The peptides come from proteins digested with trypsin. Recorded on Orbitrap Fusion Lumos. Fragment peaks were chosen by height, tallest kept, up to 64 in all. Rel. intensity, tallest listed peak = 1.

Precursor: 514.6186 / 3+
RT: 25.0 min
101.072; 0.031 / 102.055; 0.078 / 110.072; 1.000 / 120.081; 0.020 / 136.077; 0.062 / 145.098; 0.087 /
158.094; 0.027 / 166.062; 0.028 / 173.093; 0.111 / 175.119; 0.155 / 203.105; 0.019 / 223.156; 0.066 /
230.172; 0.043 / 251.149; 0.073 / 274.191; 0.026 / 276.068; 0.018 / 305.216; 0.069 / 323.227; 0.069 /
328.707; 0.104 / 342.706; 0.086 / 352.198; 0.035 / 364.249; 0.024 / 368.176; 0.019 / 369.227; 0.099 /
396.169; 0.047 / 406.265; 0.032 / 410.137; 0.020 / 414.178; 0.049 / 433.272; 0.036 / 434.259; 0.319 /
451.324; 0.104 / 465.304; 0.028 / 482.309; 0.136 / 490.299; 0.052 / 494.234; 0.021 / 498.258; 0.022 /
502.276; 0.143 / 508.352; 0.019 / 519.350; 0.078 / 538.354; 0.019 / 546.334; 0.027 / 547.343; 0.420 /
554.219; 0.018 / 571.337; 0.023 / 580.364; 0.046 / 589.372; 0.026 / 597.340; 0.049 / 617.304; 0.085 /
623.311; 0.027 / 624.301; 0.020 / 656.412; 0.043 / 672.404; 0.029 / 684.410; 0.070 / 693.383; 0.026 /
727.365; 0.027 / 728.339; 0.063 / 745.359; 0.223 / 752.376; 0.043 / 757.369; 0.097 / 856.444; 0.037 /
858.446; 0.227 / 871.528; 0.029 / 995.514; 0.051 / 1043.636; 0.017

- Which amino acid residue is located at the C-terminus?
  Arginine, R.

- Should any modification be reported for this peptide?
  Reportable modification: yes; a TMTpro tag on the N-terminus.

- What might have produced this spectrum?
  (tmtpro)-ELHLQDNNVR
Estimated probability: 99%

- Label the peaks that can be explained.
  175.119 (y1); 274.191 (y2); 502.276 (y4); 617.304 (y5); 745.359 (y6); 858.446 (y7); 995.514 (y8); 498.258 (y8++); 434.259 (b1); 547.343 (b2); 684.410 (b3); 342.706 (b3++); 158.094 (y1-NH3); 728.339 (y6-NH3); 406.265 (a1); 519.350 (a2); 656.412 (a3); 223.156 (internal LH-CO); 251.149 (internal LH); 101.072 (imm Q); 102.055 (imm E); 110.072 (imm H); 305.216 (tag ion)

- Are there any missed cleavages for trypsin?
  No missed cleavages.

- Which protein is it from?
  Leucine-rich repeat transmembrane protein FLRT1 (Flrt1, Q6RKD8), residues 131 to 140.

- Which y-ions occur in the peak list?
  y1, y2, y4, y5, y6, y7 and y8.

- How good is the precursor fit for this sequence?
  Calculated m/z: 514.6167; error: +3.7 ppm.